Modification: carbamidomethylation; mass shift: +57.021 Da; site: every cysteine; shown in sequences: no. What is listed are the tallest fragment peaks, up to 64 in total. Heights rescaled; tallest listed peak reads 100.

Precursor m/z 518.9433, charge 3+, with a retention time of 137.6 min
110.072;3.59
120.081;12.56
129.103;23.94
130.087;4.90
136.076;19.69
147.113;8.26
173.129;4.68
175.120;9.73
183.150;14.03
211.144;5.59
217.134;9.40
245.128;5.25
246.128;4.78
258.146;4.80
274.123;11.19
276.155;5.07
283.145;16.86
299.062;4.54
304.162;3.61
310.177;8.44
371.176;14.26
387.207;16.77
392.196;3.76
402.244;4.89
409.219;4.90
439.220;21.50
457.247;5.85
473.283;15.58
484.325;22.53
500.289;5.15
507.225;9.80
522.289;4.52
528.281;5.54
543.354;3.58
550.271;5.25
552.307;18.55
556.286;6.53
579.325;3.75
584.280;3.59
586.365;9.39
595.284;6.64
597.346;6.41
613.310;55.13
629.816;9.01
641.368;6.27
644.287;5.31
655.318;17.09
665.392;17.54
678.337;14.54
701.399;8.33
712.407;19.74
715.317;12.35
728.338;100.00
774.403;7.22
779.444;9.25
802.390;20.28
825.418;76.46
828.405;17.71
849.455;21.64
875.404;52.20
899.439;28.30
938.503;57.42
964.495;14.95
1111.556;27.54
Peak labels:
- b7-H2O, 825.418
- y9, 1111.556
- y1-H2O, 129.103
- y7, 849.455
- y6, 712.407
- Imm-Y, 136.076
- y8, 964.495
- y11^2+, 678.337
- Imm-F, 120.081
- internal PFFDHA, 715.317
- internal PFFD, 507.225
- y10^2+, 629.816
- y2, 310.177
- y1, 147.113
- y9^2+, 556.286
- y5, 641.368
- y3, 457.247
- y4, 528.281
- internal PFFDH, 644.287
- y1-NH3, 130.087
- internal PFF, 392.196
- Imm-H, 110.072
Matches: {"AKPFFDHALAFYK": "firm, 99%"}
Modifications: none
Elemental formula: C78H107N17O17
Monoisotopic mass: 1553.8031 Da
Share of listed intensity explained: 33%
Protein: Brix domain-containing protein (BN1205_052570, B9QHC0)
Taxon: Toxoplasma gondii
Order taken from the database: A1-K2
Probably mixed in: YFDGFSFR, charge 2, m/z 519.74; its peaks: y1 175.120, y3 409.219, y5 613.310, y6 728.338, y7 875.404

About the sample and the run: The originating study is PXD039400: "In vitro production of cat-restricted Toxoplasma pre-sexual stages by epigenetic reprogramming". Species listed for the study: Homo sapiens and Toxoplasma gondii RH. Experimental condition: strain: RH AP2XII-1 mAID / AP2XI-2 mAID; material: infected human foreskin fibroblast cells; genotype: AP2XII-1 and AP2XI-2 conditional double knockdown (auxin-inducible degron); treatment: indole-3-acetic acid (AP2 depletion); time: 48 h; medium: DMEM with 10% fetal bovine serum. Enzyme used for proteolysis: trypsin. Spectra from Q Exactive HF.